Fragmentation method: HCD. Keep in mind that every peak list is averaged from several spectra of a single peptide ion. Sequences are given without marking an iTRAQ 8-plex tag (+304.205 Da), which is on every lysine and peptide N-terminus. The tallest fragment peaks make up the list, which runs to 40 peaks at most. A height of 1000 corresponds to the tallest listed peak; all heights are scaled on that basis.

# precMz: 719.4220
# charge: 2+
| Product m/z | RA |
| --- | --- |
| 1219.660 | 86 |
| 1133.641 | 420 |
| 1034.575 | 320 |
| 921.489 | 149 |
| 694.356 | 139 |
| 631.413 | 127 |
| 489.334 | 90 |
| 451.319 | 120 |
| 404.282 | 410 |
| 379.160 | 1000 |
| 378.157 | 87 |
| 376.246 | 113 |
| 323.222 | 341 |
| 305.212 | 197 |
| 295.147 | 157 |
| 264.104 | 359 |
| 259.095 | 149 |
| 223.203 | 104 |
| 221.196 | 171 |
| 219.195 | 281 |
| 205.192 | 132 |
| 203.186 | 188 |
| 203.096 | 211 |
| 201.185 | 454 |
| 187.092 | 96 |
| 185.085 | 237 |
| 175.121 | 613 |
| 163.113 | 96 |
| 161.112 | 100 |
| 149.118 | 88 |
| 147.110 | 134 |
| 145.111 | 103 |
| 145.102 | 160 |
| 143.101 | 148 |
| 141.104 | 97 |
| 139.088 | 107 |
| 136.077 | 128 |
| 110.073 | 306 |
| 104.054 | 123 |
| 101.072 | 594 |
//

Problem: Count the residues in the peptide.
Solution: 10 residues long.

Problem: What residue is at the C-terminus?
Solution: Arginine (R)

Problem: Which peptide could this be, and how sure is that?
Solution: VLNIAYGIDR - secure, 99%

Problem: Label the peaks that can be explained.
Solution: 136.077 (Imm-Y) | 175.121 (y1) | 305.212 (cleaved tag) | 404.282 (b1) | 631.413 (b3) | 694.356 (y6) | 921.489 (y8) | 1034.575 (y9)

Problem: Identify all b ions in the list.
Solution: b1 and b3.

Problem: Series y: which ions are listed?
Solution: y1, y6, y8 and y9.

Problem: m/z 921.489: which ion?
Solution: At m/z 921.489: y8, corresponding to the last 8 residues (NIAYGIDR), charge 1+.